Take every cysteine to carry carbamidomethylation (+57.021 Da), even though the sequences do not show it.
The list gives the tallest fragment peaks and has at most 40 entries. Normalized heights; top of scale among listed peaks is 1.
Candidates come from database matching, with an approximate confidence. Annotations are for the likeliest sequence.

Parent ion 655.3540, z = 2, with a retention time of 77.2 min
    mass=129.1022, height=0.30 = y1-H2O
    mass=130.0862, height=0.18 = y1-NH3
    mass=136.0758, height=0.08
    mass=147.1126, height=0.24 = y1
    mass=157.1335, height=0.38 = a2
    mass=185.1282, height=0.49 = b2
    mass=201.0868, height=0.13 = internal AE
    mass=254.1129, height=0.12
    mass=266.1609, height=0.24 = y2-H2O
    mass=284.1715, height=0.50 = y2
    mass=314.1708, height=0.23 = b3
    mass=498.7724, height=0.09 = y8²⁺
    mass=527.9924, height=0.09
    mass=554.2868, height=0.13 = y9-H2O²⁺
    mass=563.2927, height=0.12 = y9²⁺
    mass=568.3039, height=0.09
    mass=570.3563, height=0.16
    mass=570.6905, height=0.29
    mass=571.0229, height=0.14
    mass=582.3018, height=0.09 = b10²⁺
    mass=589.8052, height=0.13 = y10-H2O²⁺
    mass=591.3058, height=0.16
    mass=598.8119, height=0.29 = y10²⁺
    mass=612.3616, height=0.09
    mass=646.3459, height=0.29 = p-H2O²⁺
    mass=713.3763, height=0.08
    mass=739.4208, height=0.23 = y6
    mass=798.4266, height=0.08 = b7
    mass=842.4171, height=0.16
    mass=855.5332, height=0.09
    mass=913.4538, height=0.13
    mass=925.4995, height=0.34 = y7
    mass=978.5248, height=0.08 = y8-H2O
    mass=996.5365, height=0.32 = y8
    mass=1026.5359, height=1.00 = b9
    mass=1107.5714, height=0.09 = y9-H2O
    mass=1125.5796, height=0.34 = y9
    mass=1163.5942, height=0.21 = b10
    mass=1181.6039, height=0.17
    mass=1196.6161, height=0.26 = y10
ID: IAEAWARLDHK, probability 99%
Chemical formula: C59H92N18O16 | Explained intensity: 79% | Bonds covered: 8 of 10 | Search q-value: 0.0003 | Cleavage: one end was not made by the enzyme | Residues the ladder does not order: A6-R7, L8-D9

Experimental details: Sample species: Trichoplusia ni. Sample conditions: strain: High Five cells; material: purified recombinant human UBR4/KCMF1/CALM1 complex with copurified insect proteins; extract: HisTrap affinity and size-exclusion purification. Protease for the digest: trypsin. MS instrument: Orbitrap Exploris 480 | fragmentation: HCD.